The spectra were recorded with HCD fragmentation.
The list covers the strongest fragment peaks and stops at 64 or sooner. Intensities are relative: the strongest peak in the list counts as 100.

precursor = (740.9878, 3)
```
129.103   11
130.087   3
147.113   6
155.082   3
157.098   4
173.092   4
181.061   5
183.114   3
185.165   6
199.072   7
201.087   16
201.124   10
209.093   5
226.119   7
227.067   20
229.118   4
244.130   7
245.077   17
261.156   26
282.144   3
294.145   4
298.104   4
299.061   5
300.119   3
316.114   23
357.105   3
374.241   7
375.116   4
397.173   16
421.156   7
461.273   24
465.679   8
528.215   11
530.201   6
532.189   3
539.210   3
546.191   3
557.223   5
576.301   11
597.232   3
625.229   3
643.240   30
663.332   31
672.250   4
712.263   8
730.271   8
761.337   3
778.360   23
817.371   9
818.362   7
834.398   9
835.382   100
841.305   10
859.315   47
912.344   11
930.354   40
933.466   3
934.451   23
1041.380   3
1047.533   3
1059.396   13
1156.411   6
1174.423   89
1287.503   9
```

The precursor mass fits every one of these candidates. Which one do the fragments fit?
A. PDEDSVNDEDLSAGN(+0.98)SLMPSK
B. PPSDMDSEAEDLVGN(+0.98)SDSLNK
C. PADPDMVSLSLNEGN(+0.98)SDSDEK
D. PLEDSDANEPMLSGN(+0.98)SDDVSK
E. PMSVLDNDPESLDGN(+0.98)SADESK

B.

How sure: very high
Ion assignments:
835.382,y8
1174.423,b11
859.315,b8
930.354,b9
663.332,y6
643.240,b6
261.156,y2
461.273,y4
778.360,y7
316.114,internal AED
934.451,y9
227.067,internal ED-H2O
245.077,internal ED
201.087,internal EA
397.173,b4
1059.396,b10
576.301,y5
528.215,b5
912.344,b9-H2O
129.103,y1-H2O
201.124,internal SL
841.305,b8-H2O
817.371,y8-H2O
1287.503,b12
730.271,b7
712.263,b7-H2O
244.130,y2-NH3
818.362,y8-NH3
374.241,y3
147.113,y1
1156.411,b11-H2O
173.092,internal EA-CO
229.118,internal DL
157.098,internal VG
298.104,internal AED-H2O
375.116,internal GN(+0.98)SD
546.191,internal PSDMD
625.229,b6-H2O
130.087,y1-NH3
282.144,b3
300.119,internal PSD
183.114,internal SL-H2O
1047.533,y10
1041.380,b10-H2O
761.337,y7-NH3